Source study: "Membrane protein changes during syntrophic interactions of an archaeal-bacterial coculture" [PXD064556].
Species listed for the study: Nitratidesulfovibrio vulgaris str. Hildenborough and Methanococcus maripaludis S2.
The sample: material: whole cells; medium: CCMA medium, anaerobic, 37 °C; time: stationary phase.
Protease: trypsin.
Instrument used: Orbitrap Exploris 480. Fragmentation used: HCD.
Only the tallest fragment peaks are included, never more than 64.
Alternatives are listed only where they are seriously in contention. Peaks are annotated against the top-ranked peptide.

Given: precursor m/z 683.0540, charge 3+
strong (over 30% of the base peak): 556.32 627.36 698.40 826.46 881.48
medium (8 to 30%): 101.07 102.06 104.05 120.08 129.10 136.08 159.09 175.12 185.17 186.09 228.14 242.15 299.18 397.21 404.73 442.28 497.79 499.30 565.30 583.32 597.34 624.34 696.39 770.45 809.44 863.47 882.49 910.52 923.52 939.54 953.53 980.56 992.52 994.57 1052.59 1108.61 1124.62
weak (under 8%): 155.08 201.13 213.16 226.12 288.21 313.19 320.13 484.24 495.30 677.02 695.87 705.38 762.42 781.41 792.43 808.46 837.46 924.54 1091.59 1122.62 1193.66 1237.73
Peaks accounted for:
  175.12 y1
  288.21 y2
  442.28 y4
  499.30 y5
  556.32 y6
  627.36 y7
  698.40 y8
  826.46 y9
  939.54 y10
  1124.62 y12
  1237.73 y13
  910.52 y19²⁺
  228.14 b3
  495.30 b6
  624.34 b7
  923.52 b10
  980.56 b11
  1108.61 b12
  809.44 y9-NH3
  792.43 b9-H2O
  1091.59 b12-NH3
  101.07 a2
  155.08 internal PG
  185.17 internal VL-CO
  186.09 internal GQ
  213.16 internal VL
  242.15 internal QL
  299.18 internal LGQ
  397.21 internal PGIE
  484.24 internal PGIES
  583.32 internal PGIESV
  102.06 Imm-E
Call: AGVPGIESVLGQLQAAGGPGLR
Probability: 0.99
Mods: none; Calculated monoisotopic mass: 2046.1222 Da; Error: +8.8 ppm; From protein: Methyl-accepting chemotaxis protein (DVU_0591, Q72EI7); Position in protein: 197-218; Taxon: Nitratidesulfovibrio vulgaris; Residues the ladder does not order: A1-V3, P4-I6, S8-V9, P19-G20